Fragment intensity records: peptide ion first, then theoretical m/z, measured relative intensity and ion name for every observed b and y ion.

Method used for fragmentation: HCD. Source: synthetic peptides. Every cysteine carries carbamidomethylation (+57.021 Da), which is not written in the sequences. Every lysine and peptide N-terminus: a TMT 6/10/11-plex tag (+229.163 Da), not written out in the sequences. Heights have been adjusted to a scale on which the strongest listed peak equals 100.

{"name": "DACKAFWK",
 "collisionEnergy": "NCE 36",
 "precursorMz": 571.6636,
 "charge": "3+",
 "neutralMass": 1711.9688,
 "peakList": [[345.1971,58,"b1"],[376.2757,71,"y1"],[416.2343,15,"b2"],[467.2650,26,"b4²⁺"],[502.7836,43,"b5²⁺"],[562.3550,68,"y2"],[569.3629,12,"y5²⁺"],[576.3178,54,"b6²⁺"],[649.3782,24,"y6²⁺"],[669.3575,33,"b7²⁺"],[684.8967,100,"y7²⁺"],[709.4235,46,"y3"],[1004.5599,7,"b5"],[1151.6283,9,"b6"]]}

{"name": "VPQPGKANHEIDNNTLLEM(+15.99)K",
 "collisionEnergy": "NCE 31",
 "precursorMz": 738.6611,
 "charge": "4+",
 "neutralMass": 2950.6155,
 "peakList": [[262.1592,4,"y2²⁺"],[326.6805,8,"y3²⁺"],[329.2386,18,"b1"],[376.2757,30,"y1"],[383.2225,19,"y4²⁺"],[439.7646,7,"y5²⁺"],[463.2785,5,"b9³⁺"],[490.2884,1,"y6²⁺"],[506.2927,25,"b10³⁺"],[523.3112,44,"y2"],[533.3447,4,"b6²⁺"],[543.9874,15,"b11³⁺"],[554.3500,5,"b3"],[568.8632,4,"b7²⁺"],[582.3297,25,"b12³⁺"],[620.3441,21,"b13³⁺"],[625.8847,10,"b8²⁺"],[652.3537,90,"y3"],[658.3583,56,"b14³⁺"],[692.0409,100,"b15³⁺"],[694.4142,11,"b9²⁺"],[718.3868,15,"y10²⁺"],[729.7356,42,"b16³⁺"],[758.9354,16,"b10²⁺"],[765.4378,82,"y4"],[767.4303,27,"b17³⁺"],[810.4445,14,"b18³⁺"],[815.4775,11,"b11²⁺"],[851.4376,3,"y12²⁺"],[859.4563,3,"b19³⁺"],[872.9910,15,"b12²⁺"],[875.1353,1,"y19³⁺"],[878.5219,25,"y5"],[930.0125,11,"b13²⁺"],[979.5695,8,"y6"],[987.0339,14,"b14²⁺"],[1037.5577,14,"b15²⁺"],[1093.6124,4,"y7"],[1094.0997,16,"b16²⁺"],[1150.6418,5,"b17²⁺"],[1207.6554,3,"y8"],[1215.1631,1,"b18²⁺"],[1322.6824,4,"y9"]]}

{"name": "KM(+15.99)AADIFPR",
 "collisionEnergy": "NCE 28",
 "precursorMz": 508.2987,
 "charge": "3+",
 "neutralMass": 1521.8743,
 "peakList": [[175.1190,9,"y1"],[272.1717,4,"y2"],[294.2177,8,"b1²⁺"],[367.7354,3,"b2²⁺"],[403.2539,3,"b3²⁺"],[419.2401,1,"y3"],[438.7725,3,"b4²⁺"],[496.2860,100,"b5²⁺"],[532.3242,61,"y4"],[552.8280,16,"b6²⁺"],[626.3622,25,"b7²⁺"],[647.3511,6,"y5"],[674.8886,1,"b8²⁺"],[718.3882,3,"y6"],[789.4254,2,"y7"]]}

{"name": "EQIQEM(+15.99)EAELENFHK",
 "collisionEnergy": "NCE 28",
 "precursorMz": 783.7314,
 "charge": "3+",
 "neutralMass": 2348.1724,
 "peakList": [[257.1710,38,"y2²⁺"],[330.7052,14,"y3²⁺"],[359.2128,14,"b1"],[376.2757,100,"y1"],[387.7266,16,"y4²⁺"],[452.2479,7,"y5²⁺"],[487.2714,34,"b2"],[508.7899,12,"y6²⁺"],[513.3347,81,"y2"],[573.3113,3,"y7²⁺"],[600.3555,60,"b3"],[608.8298,5,"y8²⁺"],[660.4031,33,"y3"],[673.3511,2,"y9²⁺"],[728.4140,72,"b4"],[774.4460,53,"y4"],[857.4566,60,"b5"],[903.4886,38,"y5"],[1004.4920,14,"b6"],[1016.5726,22,"y6"],[1133.5345,12,"b7"],[1145.6152,12,"y7"],[1204.5718,10,"b8"],[1216.6523,9,"y8"],[1333.6143,17,"b9"],[1345.6949,5,"y9"]]}

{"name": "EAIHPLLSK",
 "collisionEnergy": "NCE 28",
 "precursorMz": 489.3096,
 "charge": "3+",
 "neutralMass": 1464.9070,
 "peakList": [[340.7001,46,"b4²⁺"],[376.2757,11,"y1"],[389.2265,15,"b5²⁺"],[393.7680,100,"y5²⁺"],[430.2499,5,"b2"],[445.7685,50,"b6²⁺"],[462.2974,5,"y6²⁺"],[463.3078,59,"y2"],[502.3105,21,"b7²⁺"],[543.3340,49,"b3"],[545.8265,4,"b8²⁺"],[576.3918,88,"y3"],[680.3929,83,"b4"],[689.4759,22,"y4"],[786.5287,26,"y5"]]}

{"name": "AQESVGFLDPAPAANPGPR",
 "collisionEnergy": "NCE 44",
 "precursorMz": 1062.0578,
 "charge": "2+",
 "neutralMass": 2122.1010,
 "peakList": [[175.1190,9,"y1"],[272.1717,9,"y2"],[301.2073,57,"b1"],[329.1932,3,"y3"],[426.2459,42,"y4"],[429.2659,43,"b2"],[540.2889,6,"y5"],[558.3085,48,"b3"],[611.3260,4,"y6"],[645.3405,43,"b4"],[682.3631,2,"y7"],[744.4089,13,"b5"],[779.4158,11,"y8"],[783.4072,2,"y16²⁺"],[801.4304,28,"b6"],[850.4530,3,"y9"],[947.5057,100,"y10"],[948.4988,63,"b7"],[1061.5829,3,"b8"],[1176.6099,10,"b9"]]}

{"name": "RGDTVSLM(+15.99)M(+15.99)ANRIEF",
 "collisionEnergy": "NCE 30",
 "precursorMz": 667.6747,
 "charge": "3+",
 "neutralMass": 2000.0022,
 "peakList": [[166.0863,27,"y1"],[279.6635,100,"b3²⁺"],[330.1873,20,"b4²⁺"],[379.7216,27,"b5²⁺"],[423.2375,40,"b6²⁺"],[479.7796,60,"b7²⁺"],[553.2973,47,"b8²⁺"],[564.3140,13,"y4"],[626.8150,13,"b9²⁺"],[659.3674,20,"b4"],[662.3336,53,"b10²⁺"],[678.3569,27,"y5"],[749.3940,33,"y6"],[758.4358,13,"b5"],[797.4056,7,"b12²⁺"],[845.4678,20,"b6"],[853.9476,13,"b13²⁺"],[896.4294,27,"y7"],[918.4689,7,"b14²⁺"],[958.5519,7,"b7"],[1043.4648,13,"y8"]]}

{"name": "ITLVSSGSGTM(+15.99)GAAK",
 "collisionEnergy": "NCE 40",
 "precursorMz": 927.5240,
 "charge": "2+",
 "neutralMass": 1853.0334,
 "peakList": [[343.2543,70,"b1"],[376.2757,55,"y1"],[444.3019,100,"b2"],[447.3128,34,"y2"],[518.3500,14,"y3"],[557.3860,85,"b3"],[575.3714,31,"y4"],[656.4544,47,"b4"],[722.4068,1,"y5"],[743.4865,18,"b5"],[830.5185,6,"b6"],[887.5400,6,"b7"],[974.5720,5,"b8"],[1024.5294,1,"y9"],[1031.5934,4,"b9"],[1132.6411,4,"b10"],[1198.5935,1,"y11"]]}

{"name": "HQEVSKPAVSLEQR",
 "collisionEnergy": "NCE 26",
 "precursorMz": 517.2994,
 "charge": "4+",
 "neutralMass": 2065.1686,
 "peakList": [[175.1190,3,"y1"],[248.1475,15,"b2²⁺"],[273.1557,2,"y4²⁺"],[303.1775,14,"y2"],[312.6688,67,"b3²⁺"],[316.6718,4,"y5²⁺"],[362.2030,30,"b4²⁺"],[366.2060,2,"y6²⁺"],[367.2291,28,"b1"],[389.9011,100,"b6³⁺"],[405.7190,10,"b5²⁺"],[422.2520,9,"b7³⁺"],[432.2201,15,"y3"],[445.9310,36,"b8³⁺"],[450.2509,47,"y8²⁺"],[478.9538,15,"b9³⁺"],[495.2877,6,"b2"],[507.9645,8,"b10³⁺"],[545.3042,11,"y4"],[567.3229,4,"y13³⁺"],[584.3480,95,"b6²⁺"],[588.6734,3,"b12³⁺"],[624.3303,14,"b3"],[628.8798,16,"y9²⁺"],[632.3362,43,"y5"],[668.3929,11,"b8²⁺"],[672.3959,87,"y10²⁺"],[717.9271,13,"b9²⁺"],[721.9301,39,"y11²⁺"],[723.3987,4,"b4"],[731.4046,20,"y6"],[761.4431,6,"b10²⁺"],[786.4514,17,"y12²⁺"],[802.4418,10,"y7"],[810.4307,1,"b5"],[817.9852,2,"b11²⁺"],[899.4945,54,"y8"]]}

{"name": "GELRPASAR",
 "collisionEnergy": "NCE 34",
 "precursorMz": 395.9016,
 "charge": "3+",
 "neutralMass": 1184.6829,
 "peakList": [[175.1190,32,"y1"],[246.1561,3,"y2"],[251.1426,17,"y5²⁺"],[287.1917,5,"b1"],[333.1881,9,"y3"],[343.2133,32,"b4²⁺"],[385.7352,100,"y7²⁺"],[404.2252,10,"y4"],[416.2343,59,"b2"],[427.2583,5,"b6²⁺"],[470.7743,15,"b7²⁺"],[501.2780,72,"y5"],[506.2929,14,"b8²⁺"],[529.3184,13,"b3"]]}

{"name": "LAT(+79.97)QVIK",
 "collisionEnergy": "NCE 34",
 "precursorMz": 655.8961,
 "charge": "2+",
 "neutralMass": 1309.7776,
 "peakList": [[343.2543,88,"b1"],[376.2757,100,"y1"],[414.2914,57,"b2"],[489.3598,72,"y2"],[588.4282,38,"y3"],[595.3054,9,"b3"],[716.4868,83,"y4"],[822.4324,15,"b5"],[935.5165,13,"b6"],[968.5379,4,"y6"]]}

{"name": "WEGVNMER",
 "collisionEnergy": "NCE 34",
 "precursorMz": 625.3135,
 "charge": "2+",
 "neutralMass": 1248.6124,
 "peakList": [[175.1190,100,"y1"],[304.1616,13,"y2"],[416.2495,38,"b1"],[435.2020,5,"y3"],[545.2921,27,"b2"],[549.2449,4,"y4"],[602.3136,23,"b3"],[648.3134,3,"y5"],[701.3820,29,"b4"],[705.3348,38,"y6"],[815.4249,43,"b5"],[834.3774,27,"y7"],[946.4654,17,"b6"],[1075.5081,27,"b7"]]}